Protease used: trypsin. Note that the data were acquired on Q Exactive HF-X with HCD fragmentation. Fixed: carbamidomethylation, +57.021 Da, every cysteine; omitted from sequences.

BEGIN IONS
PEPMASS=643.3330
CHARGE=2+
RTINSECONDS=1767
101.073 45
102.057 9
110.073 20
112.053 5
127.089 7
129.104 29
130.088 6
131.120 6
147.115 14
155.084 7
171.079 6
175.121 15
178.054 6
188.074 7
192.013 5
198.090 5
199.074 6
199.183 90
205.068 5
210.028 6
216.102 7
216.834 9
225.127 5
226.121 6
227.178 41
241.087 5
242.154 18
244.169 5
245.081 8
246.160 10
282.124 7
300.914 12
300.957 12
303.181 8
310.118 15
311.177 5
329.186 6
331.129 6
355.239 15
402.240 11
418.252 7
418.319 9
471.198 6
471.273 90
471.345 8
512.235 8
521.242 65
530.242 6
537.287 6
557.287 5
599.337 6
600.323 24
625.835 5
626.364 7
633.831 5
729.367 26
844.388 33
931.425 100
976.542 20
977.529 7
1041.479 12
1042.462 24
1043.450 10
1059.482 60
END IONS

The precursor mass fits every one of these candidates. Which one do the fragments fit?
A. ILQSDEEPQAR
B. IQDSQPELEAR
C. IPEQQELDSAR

Option A. Count of matched b and y ions: 10 for A, 3 for B and 2 for C.

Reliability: 99%
Peak assignments:
101.073 immonium Q
102.057 immonium E
175.121 y1
198.090 QS-18 internal
199.183 a2
216.102 QS internal
226.121 PQ internal
227.178 b2
242.154 LQ internal
245.081 DE internal
246.160 y2
311.177 LQS-18 internal
329.186 LQS internal
331.129 QSD internal
355.239 b3
471.273 y4
521.242 y9-18^2
530.242 y9^2
600.323 y5
729.367 y6
844.388 y7
931.425 y8
1041.479 y9-18
1042.462 y9-17
1059.482 y9